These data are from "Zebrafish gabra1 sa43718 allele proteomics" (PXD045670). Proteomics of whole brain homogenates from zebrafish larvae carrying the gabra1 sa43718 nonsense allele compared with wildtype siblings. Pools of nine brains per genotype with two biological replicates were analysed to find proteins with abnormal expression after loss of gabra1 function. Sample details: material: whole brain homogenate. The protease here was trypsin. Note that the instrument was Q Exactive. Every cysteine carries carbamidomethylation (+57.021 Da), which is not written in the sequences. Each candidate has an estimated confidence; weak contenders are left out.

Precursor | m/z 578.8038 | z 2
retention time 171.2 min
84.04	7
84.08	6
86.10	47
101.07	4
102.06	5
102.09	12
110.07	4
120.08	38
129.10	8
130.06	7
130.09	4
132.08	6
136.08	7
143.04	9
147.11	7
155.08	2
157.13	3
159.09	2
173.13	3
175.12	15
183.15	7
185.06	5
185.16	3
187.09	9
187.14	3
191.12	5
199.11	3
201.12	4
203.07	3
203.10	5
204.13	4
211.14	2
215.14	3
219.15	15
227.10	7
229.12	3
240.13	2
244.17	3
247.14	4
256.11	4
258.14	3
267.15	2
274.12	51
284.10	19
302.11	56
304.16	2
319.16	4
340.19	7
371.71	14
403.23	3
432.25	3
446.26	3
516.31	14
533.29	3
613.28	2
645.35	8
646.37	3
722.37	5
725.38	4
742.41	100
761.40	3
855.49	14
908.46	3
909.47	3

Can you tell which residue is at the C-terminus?
Arginine (R)

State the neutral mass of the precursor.
The m/z less the proton mass (1.00728), all multiplied by 2, is 1155.593 Da.

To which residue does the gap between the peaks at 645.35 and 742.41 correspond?
The interval measures 97.06 and matches proline (P), residue mass 97.05.

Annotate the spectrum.
imm E-H2O (84.04), imm L/I (86.10), imm E (102.06), imm W (159.09), y1+ (175.12), internal-LP-CO (183.15), internal-PE-CO (199.11), internal-VE-CO (201.12), internal-LP (211.14), internal-PE (227.10), internal-VE (229.12), a2+ (274.12), b2-H2O+ (284.10), b2+ (302.11), y2+ (304.16), internal-LPE (340.19), y6++ (371.71), y3+ (403.23), y4+ (516.31), y5+ (645.35), y6-NH3+ (725.38), y6+ (742.41), y7+ (855.49)

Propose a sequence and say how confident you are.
{"DWLPELVER": "high"}
Likely co-fragmented peptide: VFFDITIDGK (2+), giving y1+ (147.11), y2+ (204.13), b2+ (247.14), y3+ (319.16), y4+ (432.25), y5+ (533.29), y6+ (646.37), y7+ (761.40)